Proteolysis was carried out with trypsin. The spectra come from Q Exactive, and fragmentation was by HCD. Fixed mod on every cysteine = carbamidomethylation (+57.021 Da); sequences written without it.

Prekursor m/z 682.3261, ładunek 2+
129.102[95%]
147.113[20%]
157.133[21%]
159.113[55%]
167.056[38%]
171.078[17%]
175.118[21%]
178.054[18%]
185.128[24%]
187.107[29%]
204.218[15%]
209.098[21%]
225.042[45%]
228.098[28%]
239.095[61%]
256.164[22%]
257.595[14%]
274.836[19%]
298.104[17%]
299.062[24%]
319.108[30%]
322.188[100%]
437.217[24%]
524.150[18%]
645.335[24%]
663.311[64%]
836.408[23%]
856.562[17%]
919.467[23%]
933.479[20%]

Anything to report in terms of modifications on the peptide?
The answer is no.

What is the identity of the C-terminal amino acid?
Residue: arginine (R).

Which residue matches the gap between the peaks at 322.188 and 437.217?
The interval measures 115.029 and matches aspartate (D), residue mass 115.027.

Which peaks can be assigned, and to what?
- 175.12: y1 +R
- 322.19: y2 +F
- 437.22: y3 +D
- 663.31: y5 +PE
- 919.47: y8 +GAK
- 187.11: b2 +SV
- 159.11: a2

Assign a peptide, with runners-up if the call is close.
SVEEGAKPEDFR - 99%

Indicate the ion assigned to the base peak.
m/z 322.188 = y2; the last 2 residues (FR), charge 1+.